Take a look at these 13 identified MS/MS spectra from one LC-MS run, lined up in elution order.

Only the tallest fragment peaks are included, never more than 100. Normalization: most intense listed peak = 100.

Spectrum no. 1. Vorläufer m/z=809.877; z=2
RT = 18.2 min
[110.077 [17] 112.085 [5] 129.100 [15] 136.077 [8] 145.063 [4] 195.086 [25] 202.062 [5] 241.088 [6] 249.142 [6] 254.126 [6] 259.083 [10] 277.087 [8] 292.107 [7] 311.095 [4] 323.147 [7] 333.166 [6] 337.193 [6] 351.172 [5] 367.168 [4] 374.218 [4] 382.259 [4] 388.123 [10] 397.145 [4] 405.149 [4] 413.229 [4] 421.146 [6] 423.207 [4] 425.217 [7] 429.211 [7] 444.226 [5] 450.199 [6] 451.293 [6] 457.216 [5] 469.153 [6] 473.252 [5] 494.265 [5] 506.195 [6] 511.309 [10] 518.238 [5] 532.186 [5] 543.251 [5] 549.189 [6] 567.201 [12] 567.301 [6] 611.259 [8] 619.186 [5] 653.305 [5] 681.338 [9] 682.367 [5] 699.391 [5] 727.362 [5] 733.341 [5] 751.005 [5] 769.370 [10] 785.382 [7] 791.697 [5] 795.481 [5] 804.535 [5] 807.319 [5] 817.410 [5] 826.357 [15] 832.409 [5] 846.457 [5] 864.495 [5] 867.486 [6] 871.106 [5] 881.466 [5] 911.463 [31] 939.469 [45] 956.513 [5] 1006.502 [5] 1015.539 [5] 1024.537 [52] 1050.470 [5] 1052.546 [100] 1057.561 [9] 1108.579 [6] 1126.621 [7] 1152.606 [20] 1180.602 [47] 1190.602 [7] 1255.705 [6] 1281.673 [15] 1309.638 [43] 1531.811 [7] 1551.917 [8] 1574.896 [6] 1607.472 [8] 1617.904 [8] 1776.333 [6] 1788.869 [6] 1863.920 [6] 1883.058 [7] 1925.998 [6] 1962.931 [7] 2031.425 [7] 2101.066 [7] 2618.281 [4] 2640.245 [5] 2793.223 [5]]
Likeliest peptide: [Gln->pyro-Glu]-QTESPSRGLIQEM[Oxidation]SG (prob. 0.99)
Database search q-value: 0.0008
Observed mass: 1617.739 Da
Peaks accounted for: 567.201 y5, 1006.502 y9, 1190.602 y11, 826.357 b8, 939.469 b9, 1052.546 b10, 1180.602 b11, 1309.638 b12, 145.063 y2-H2O, 421.146 y4-H2O, 549.189 y5-H2O, 911.463 a9, 1152.606 a11, 405.149 int(QEM[Oxidation])

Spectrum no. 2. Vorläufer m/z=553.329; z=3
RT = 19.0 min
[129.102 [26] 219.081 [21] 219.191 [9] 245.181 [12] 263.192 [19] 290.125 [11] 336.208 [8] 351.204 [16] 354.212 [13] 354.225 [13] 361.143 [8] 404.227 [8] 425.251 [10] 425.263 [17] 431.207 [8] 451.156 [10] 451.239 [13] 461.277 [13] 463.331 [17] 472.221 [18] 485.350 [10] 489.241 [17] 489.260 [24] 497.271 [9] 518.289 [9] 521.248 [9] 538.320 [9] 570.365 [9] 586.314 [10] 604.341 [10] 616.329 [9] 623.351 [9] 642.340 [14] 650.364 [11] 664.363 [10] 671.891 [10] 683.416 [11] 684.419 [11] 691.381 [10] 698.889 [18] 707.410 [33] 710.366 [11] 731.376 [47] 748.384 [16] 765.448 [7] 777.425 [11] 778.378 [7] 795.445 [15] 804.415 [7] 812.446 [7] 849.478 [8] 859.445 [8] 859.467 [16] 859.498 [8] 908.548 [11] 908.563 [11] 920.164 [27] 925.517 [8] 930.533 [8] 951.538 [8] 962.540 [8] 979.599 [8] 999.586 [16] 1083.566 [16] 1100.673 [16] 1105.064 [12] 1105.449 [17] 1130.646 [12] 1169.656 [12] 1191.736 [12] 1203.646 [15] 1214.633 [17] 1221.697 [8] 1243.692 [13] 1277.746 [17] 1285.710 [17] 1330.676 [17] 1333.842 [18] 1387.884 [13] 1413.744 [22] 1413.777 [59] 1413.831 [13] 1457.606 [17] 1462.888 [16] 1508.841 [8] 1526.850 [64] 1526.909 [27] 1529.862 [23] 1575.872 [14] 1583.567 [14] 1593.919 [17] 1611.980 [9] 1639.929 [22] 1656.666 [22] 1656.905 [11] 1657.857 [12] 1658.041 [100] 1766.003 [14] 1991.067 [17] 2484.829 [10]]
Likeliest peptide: KAAM[Oxidation]ALEKKLNQALL (prob. 0.95)
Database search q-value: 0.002
Observed mass: 1656.965 Da
Peaks accounted for: 1529.862 y14, 765.448 y14^2+, 489.241 b5, 731.376 b7, 859.467 b8, 671.891 b12^2+, 1413.777 b13, 707.410 b13^2+, 1526.850 b14, 354.212 b4-CH4SO, 425.251 b5-CH4SO, 472.221 b5-NH3, 698.889 b13-NH3^2+, 1508.841 b14-H2O

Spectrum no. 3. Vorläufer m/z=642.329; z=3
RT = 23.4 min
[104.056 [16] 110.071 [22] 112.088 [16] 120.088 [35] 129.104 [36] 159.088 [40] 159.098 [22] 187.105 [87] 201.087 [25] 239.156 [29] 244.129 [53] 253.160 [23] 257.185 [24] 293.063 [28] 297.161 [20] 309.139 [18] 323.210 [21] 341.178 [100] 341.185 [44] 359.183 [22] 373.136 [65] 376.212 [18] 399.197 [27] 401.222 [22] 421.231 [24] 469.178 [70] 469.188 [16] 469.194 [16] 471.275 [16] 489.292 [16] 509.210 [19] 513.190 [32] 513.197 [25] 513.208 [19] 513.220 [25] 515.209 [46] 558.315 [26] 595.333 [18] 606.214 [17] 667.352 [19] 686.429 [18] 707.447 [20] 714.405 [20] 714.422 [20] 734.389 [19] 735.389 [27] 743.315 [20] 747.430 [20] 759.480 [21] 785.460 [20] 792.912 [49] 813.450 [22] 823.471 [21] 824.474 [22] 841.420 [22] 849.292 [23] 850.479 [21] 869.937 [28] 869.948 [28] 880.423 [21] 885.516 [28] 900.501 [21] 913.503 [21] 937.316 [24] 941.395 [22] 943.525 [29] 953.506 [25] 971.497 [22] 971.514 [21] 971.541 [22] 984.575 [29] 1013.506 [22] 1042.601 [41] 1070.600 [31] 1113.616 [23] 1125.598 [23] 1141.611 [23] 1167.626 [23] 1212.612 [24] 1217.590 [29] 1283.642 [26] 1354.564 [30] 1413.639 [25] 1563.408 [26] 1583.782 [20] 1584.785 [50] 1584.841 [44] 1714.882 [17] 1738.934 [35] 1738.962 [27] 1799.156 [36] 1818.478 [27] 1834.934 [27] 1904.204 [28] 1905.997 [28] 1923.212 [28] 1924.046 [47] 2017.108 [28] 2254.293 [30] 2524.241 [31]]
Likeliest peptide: ARMKLNWAVAAGAEDPGPA (prob. 0.99)
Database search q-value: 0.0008
Observed mass: 1923.965 Da
Peaks accounted for: 187.105 y2, 244.129 y3, 341.185 y4, 359.183 b3, 714.405 b6, 900.501 b7, 971.514 b8, 1070.600 b9, 1141.611 b10, 735.389 b14^2+, 1584.785 b15, 792.912 b15^2+, 841.420 b16^2+, 869.937 b17^2+, 341.178 b3-H2O, 953.506 b8-H2O, 943.525 a8, 1042.601 a9, 373.136 int(GAED), 112.088 R-NH3 immonium

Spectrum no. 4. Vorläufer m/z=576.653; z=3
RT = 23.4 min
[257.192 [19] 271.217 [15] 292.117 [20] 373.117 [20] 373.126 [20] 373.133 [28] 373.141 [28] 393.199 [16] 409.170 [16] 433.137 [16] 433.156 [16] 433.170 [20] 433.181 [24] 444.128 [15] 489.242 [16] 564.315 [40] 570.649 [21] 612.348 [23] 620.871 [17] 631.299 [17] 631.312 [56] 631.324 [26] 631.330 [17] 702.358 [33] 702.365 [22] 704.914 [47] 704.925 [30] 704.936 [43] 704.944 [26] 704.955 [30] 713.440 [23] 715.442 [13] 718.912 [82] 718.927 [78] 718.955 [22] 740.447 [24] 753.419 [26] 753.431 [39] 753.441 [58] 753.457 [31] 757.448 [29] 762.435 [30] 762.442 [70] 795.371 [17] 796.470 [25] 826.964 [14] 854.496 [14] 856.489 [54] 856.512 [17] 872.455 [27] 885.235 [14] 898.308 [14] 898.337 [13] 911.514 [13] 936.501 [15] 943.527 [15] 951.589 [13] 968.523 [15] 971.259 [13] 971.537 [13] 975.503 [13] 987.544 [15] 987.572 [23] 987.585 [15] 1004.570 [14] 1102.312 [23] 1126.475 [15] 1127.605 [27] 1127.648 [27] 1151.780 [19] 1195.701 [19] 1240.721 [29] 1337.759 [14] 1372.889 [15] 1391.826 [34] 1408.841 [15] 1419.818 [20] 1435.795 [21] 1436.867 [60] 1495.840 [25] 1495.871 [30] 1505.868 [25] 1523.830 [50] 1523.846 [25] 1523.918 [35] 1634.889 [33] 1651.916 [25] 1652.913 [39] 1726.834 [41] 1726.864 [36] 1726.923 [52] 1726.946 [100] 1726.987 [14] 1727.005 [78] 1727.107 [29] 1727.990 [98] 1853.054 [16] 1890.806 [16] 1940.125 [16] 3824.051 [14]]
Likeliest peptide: GRKVNWMVRLPVSEG (prob. 0.99)
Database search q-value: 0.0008
Observed mass: 1726.937 Da
Peaks accounted for: 292.117 y3, 856.489 y8, 987.544 y9, 872.455 b7, 971.537 b8, 1127.605 b9, 564.315 b9^2+, 1240.721 b10, 1337.759 b11, 718.912 b12^2+, 1523.846 b13, 762.435 b13^2+, 1652.913 b14, 826.964 b14^2+, 612.348 b10-NH3^2+, 1419.818 b12-NH3, 1505.868 b13-H2O, 753.431 b13-H2O^2+, 1634.889 b14-H2O, 943.527 a8, 1495.871 a13, 570.649 prec-H2O^3+

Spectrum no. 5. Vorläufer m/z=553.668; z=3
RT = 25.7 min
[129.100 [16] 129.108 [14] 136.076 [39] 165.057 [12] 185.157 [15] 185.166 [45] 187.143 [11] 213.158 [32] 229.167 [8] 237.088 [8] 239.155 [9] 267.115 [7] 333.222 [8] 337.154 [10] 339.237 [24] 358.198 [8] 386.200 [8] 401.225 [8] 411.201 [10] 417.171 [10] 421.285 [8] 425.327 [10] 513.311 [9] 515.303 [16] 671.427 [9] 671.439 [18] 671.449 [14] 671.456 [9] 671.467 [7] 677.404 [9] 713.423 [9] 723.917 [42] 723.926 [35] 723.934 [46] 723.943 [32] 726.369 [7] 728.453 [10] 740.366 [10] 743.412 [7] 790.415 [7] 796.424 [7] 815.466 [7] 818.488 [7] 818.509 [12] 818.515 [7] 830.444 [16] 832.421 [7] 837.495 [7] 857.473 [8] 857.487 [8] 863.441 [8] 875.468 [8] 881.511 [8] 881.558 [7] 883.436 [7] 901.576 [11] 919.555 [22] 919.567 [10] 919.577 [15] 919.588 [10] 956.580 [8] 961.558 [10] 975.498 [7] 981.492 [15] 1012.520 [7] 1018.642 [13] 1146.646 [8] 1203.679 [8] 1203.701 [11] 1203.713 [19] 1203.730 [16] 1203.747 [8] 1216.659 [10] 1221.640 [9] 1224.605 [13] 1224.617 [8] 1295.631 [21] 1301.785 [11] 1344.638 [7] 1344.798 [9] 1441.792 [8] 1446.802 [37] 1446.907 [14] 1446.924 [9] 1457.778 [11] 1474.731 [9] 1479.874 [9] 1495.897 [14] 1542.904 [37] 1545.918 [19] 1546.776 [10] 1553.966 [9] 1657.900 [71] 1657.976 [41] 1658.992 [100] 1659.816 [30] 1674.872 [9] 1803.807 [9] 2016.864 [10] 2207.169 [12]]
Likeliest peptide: LVGSVGGAVTFPLKSKV (prob. 0.90)
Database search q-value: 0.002
Observed mass: 1657.982 Da
Peaks accounted for: 671.449 y6, 818.515 y7, 919.567 y8, 1018.642 y9, 1203.713 y12, 723.917 y15^2+, 1545.918 y16, 213.158 b2, 513.311 b6, 185.166 a2, 1658.992 prec

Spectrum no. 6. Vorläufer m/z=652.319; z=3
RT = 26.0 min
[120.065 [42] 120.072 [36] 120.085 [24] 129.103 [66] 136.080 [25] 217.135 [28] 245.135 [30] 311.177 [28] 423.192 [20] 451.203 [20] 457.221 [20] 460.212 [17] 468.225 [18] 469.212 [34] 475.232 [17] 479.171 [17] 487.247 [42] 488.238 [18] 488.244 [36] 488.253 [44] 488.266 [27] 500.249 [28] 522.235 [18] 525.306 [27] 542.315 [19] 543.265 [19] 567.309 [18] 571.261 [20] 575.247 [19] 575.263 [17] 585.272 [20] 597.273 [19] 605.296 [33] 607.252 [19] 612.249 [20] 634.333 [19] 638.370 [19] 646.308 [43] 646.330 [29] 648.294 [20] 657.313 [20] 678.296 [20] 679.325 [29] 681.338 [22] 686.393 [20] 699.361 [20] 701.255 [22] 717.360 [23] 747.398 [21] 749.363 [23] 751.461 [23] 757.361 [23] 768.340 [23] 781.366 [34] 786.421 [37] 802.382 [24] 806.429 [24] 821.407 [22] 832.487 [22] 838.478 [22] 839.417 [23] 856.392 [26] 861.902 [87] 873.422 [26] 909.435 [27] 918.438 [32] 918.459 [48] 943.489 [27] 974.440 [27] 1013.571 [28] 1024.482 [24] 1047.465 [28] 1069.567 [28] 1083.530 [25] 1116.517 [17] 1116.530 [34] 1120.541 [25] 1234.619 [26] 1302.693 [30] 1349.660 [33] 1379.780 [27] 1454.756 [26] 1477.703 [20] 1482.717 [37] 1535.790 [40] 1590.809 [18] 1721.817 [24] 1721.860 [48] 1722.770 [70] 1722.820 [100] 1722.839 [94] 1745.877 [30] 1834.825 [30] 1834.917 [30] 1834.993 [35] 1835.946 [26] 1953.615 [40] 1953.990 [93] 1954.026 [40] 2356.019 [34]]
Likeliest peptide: KDPFPNSSTAAKSFEDLT (prob. 0.90)
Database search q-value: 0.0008
Observed mass: 1953.935 Da
Peaks accounted for: 120.065 y1, 839.417 y7, 488.253 b4, 873.422 b8, 974.440 b9, 1116.530 b11, 1722.820 b16, 861.902 b16^2+, 918.438 b17^2+, 821.407 y7-H2O, 681.338 b6-H2O, 856.392 b8-NH3, 909.435 b17-H2O^2+, 646.308 prec-H2O^3+

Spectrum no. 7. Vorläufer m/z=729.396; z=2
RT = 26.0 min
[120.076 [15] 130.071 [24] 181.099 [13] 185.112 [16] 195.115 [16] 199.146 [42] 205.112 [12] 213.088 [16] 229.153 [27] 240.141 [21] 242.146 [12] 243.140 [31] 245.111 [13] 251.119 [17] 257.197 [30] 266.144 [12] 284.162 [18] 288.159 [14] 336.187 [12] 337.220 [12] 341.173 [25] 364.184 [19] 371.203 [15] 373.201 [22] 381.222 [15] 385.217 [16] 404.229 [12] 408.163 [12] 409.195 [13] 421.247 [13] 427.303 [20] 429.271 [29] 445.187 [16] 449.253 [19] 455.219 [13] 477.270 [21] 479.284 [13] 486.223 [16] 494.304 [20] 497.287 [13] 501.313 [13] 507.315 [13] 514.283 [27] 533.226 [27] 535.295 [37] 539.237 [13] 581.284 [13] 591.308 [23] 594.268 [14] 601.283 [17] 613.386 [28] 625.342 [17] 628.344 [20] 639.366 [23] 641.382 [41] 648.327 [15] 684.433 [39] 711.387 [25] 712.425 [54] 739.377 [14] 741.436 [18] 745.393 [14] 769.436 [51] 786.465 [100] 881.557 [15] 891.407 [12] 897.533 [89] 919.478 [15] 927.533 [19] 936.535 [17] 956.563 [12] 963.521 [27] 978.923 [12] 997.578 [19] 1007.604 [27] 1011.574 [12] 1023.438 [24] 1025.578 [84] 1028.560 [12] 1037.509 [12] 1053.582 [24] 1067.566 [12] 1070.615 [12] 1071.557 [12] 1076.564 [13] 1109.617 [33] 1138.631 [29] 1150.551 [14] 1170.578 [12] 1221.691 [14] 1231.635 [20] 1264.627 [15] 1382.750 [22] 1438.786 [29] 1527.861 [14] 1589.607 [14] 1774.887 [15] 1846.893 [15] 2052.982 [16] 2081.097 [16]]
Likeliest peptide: [Gln->pyro-Glu]-QRLIFAGKQLEDG (prob. 0.95)
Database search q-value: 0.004
Observed mass: 1456.777 Da
Peaks accounted for: 381.222 b3, 494.304 b4, 641.382 b5, 712.425 b6, 769.436 b7, 385.217 b7^2+, 897.533 b8, 1025.578 b9, 1382.750 b12, 240.141 a2, 613.386 a5, 741.436 a7

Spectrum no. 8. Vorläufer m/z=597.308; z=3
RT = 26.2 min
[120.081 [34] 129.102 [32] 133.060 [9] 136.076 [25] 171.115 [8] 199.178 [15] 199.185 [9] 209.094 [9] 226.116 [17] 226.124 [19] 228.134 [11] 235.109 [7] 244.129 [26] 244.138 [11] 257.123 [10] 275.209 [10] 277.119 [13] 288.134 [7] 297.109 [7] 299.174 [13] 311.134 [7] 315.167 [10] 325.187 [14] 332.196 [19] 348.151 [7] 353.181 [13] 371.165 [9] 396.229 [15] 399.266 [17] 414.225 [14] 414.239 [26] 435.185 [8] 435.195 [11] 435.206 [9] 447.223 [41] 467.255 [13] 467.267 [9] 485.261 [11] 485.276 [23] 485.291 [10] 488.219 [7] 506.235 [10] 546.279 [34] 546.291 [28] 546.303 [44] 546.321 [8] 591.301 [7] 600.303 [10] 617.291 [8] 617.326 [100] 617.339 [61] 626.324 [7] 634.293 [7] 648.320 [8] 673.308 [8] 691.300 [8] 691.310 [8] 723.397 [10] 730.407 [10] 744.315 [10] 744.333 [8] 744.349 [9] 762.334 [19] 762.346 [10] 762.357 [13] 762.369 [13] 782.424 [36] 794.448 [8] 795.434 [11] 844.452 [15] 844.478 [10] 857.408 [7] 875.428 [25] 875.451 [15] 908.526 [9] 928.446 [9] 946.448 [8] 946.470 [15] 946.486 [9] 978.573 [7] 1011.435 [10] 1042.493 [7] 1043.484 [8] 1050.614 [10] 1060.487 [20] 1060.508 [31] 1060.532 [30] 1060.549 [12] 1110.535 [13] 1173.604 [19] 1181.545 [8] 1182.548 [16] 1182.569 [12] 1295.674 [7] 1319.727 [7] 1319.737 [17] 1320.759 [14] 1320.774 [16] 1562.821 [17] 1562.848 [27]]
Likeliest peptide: ASFEAQGALANIAVDKAN (prob. 0.99)
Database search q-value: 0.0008
Observed mass: 1788.902 Da
Peaks accounted for: 133.060 y1, 332.196 y3, 447.223 y4, 546.291 y5, 617.326 y6, 730.407 y7, 844.452 y8, 435.185 b4, 634.293 b6, 691.300 b7, 762.346 b8, 875.428 b9, 946.470 b10, 1060.508 b11, 1173.604 b12, 315.167 y3-NH3, 600.303 y6-NH3, 288.134 b3-H2O, 488.219 b5-H2O, 744.333 b8-H2O, 857.408 b9-H2O, 928.446 b10-H2O, 1042.493 b11-H2O, 1043.484 b11-NH3, 591.301 prec-H2O^3+, 257.123 int(AQG), 299.174 int(LAN), 414.239 int(AVDK), 120.081 F immonium

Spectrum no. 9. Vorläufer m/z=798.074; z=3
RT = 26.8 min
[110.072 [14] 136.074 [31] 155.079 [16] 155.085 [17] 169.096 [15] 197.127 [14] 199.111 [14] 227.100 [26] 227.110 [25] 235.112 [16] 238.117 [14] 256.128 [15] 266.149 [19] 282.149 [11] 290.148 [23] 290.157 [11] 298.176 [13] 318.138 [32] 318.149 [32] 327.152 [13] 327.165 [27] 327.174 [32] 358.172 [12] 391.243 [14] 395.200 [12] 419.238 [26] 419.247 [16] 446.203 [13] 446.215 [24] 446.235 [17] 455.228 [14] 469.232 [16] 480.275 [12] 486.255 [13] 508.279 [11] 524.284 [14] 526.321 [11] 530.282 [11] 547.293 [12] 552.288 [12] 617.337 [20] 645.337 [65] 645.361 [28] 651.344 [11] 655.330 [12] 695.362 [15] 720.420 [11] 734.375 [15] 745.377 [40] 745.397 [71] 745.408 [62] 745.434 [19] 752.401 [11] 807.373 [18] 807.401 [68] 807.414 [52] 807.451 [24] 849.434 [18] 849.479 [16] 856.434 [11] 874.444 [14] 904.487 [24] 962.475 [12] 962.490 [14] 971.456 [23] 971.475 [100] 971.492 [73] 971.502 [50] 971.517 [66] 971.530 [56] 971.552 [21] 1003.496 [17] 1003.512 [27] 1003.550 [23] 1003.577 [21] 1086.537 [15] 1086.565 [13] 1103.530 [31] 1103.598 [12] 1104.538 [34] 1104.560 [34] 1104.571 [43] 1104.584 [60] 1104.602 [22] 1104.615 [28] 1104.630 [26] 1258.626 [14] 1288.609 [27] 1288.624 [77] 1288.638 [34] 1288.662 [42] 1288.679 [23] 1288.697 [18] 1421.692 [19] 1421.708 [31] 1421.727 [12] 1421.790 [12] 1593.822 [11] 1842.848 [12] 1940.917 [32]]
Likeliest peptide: APSPPPPYPVTPGYPEPALHPGPG (prob. 0.90)
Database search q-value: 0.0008
Observed mass: 2391.200 Da
Peaks accounted for: 327.165 y4, 745.397 y8, 874.444 y9, 971.492 y10, 486.255 y10^2+, 1288.638 y13, 169.096 b2, 256.128 b3, 547.293 b6, 807.401 b8, 1003.512 b10, 1104.571 b11, 1258.626 b13, 1421.708 b14, 856.434 y9-H2O, 1103.530 y22-H2O^2+, 238.117 b3-H2O, 1086.565 b11-H2O, 298.176 int(PVT), 419.238 int(PALH), 455.228 int(PPPY), 508.279 int(PEPAL), 645.337 int(PEPALH), 651.344 int(PPPYPV), 110.072 H immonium, 136.074 Y immonium

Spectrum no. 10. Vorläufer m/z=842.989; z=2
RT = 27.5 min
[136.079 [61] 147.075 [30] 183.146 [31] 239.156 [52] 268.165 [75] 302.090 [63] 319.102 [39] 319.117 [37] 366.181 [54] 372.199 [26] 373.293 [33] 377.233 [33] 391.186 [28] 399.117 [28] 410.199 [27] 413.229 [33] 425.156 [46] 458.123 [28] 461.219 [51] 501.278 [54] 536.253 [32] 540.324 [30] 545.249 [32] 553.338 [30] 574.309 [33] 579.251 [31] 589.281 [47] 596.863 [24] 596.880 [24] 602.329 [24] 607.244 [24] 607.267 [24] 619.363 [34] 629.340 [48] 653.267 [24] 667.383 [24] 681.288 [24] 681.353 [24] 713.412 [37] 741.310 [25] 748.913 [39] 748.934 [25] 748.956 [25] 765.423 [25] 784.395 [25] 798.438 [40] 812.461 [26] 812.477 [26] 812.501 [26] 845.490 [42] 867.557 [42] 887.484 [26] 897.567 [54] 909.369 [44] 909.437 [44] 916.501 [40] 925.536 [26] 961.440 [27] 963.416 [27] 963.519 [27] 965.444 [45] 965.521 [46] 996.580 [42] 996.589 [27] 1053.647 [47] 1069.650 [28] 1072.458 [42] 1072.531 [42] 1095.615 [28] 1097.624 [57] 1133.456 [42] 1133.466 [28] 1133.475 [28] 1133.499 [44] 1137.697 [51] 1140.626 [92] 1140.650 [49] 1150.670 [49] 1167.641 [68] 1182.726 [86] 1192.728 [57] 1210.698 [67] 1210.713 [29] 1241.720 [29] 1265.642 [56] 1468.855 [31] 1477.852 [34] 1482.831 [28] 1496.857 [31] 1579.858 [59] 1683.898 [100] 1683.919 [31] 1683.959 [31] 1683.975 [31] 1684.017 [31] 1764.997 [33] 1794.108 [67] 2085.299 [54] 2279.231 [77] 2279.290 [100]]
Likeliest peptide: DRTKTPIIATLASGAVA (prob. 0.90)
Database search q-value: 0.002
Observed mass: 1683.963 Da
Peaks accounted for: 501.278 b4, 602.329 b5, 812.461 b7, 925.536 b8, 996.580 b9, 1097.624 b10, 1210.713 b11, 713.412 b14^2+, 1496.857 b15, 748.934 b15^2+, 540.324 b10-H2O^2+, 1192.728 b11-H2O, 596.863 b11-H2O^2+, 1182.726 a11, 1468.855 a15

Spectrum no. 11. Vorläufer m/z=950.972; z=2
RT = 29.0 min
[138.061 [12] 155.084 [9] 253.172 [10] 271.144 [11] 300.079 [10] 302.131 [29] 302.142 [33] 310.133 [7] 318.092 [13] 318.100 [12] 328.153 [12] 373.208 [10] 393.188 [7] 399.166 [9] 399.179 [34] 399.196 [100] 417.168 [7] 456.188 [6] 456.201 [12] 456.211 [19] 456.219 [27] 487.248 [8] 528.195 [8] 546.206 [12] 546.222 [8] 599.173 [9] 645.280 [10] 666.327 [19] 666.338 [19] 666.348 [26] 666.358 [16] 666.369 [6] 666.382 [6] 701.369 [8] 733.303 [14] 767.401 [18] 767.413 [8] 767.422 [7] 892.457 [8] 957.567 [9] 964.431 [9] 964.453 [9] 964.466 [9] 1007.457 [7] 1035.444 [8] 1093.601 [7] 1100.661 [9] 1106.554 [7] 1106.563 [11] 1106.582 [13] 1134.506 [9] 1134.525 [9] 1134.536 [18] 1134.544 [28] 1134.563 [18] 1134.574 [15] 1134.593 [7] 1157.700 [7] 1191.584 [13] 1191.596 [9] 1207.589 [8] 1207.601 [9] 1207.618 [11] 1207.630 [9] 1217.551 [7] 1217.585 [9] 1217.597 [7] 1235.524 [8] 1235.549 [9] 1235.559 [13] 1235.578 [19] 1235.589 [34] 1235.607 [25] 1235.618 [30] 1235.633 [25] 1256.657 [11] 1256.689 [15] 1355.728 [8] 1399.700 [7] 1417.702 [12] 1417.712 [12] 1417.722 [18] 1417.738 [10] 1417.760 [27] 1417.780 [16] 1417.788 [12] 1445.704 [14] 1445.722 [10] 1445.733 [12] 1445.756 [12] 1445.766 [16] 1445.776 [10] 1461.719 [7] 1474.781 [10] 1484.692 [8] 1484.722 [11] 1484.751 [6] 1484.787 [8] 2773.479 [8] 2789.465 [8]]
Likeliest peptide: DSDVEVYRAVTPLGPPDA (prob. 0.99)
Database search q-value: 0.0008
Observed mass: 1899.929 Da
Peaks accounted for: 302.131 y3, 456.211 y5, 666.348 y7, 767.401 y8, 1093.601 y11, 1256.657 y12, 1355.728 y13, 1484.787 y14, 318.092 b3, 417.168 b4, 546.206 b5, 645.280 b6, 964.431 b8, 1134.544 b10, 1235.589 b11, 1445.722 b13, 300.079 b3-H2O, 528.195 b5-H2O, 1217.585 b11-H2O, 1484.751 b14-H2O, 1106.554 a10, 1207.601 a11, 1417.738 a13

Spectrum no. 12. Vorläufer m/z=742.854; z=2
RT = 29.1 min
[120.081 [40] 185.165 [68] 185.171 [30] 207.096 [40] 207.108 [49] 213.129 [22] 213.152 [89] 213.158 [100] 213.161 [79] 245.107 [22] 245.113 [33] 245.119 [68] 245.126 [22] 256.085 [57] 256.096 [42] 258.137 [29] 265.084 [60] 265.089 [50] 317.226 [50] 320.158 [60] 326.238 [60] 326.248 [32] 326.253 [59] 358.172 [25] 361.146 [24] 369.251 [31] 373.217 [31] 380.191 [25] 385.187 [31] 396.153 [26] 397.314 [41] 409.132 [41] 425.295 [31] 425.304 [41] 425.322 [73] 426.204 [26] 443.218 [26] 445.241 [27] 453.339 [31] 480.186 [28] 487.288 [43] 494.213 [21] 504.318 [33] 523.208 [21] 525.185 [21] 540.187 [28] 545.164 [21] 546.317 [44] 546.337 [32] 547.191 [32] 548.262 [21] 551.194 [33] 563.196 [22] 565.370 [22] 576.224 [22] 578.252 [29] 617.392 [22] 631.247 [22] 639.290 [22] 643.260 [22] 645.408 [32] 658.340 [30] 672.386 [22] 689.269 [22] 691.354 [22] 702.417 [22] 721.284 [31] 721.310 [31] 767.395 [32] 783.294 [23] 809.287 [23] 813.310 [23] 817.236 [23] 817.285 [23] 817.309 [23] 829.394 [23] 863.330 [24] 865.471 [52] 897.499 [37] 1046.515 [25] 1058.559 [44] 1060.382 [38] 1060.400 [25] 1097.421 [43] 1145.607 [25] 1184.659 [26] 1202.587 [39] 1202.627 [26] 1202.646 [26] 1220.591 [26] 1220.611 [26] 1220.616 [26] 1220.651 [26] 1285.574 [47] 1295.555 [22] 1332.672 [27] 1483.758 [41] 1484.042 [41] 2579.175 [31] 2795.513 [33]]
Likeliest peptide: VLLVGYGTDSASGMD (prob. 0.99)
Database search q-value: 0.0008
Observed mass: 1483.693 Da
Peaks accounted for: 265.084 y2, 409.132 y4, 783.294 y8, 1060.382 y11, 213.161 b2, 326.248 b3, 425.304 b4, 645.408 b6, 702.417 b7, 1220.616 b13, 1058.559 b11-H2O, 1202.587 b13-H2O, 185.165 a2, 397.314 a4

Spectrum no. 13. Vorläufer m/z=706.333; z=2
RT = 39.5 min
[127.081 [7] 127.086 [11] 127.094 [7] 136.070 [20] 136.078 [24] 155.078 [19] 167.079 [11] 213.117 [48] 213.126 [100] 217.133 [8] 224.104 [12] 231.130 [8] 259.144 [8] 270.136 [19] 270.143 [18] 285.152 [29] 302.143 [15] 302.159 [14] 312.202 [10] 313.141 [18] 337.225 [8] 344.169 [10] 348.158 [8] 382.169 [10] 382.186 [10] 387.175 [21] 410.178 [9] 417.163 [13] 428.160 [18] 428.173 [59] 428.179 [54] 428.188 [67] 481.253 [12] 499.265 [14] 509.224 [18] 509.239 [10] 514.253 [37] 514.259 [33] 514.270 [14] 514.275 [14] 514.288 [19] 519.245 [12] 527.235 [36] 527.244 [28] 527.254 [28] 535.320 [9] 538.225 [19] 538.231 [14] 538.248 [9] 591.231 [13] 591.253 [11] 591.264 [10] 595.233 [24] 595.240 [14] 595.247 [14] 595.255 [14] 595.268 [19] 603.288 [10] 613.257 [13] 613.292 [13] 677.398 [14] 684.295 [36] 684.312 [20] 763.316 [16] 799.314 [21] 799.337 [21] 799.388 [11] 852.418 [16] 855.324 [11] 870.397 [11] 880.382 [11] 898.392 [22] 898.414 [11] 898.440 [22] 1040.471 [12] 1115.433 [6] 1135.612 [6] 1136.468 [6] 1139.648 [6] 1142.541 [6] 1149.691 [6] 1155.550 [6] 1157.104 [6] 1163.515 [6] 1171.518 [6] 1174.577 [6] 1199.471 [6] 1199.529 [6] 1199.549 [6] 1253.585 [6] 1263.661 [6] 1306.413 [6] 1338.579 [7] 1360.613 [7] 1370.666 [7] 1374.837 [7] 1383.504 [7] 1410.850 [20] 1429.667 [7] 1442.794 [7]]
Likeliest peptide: [Gln->pyro-Glu]-QPYPSGADVPFGPP (prob. 0.90)
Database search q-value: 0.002
Observed mass: 1410.651 Da
Peaks accounted for: 213.126 y2, 270.143 y3, 514.270 y5, 799.388 y8, 613.257 b6, 684.295 b7, 799.337 b8, 898.392 b9, 1199.529 b12, 538.231 b5-H2O, 595.255 b6-H2O, 880.382 b9-H2O, 870.397 a9, 136.078 Y immonium

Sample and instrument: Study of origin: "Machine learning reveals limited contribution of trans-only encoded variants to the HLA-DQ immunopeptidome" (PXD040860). Sample organism: Homo sapiens. The sample: run type: fraction series; strain: IHW09043; material: HLA-homozygous B lymphoblastoid cells; medium: RPMI with 15% fetal bovine serum and sodium pyruvate; extract: HLA-DQ-bound peptides (SPVL3 antibody affinity eluate); fraction: RP-HPLC fraction 22. The peptides were not produced by a protease digestion step. Instrument | TripleTOF 5600.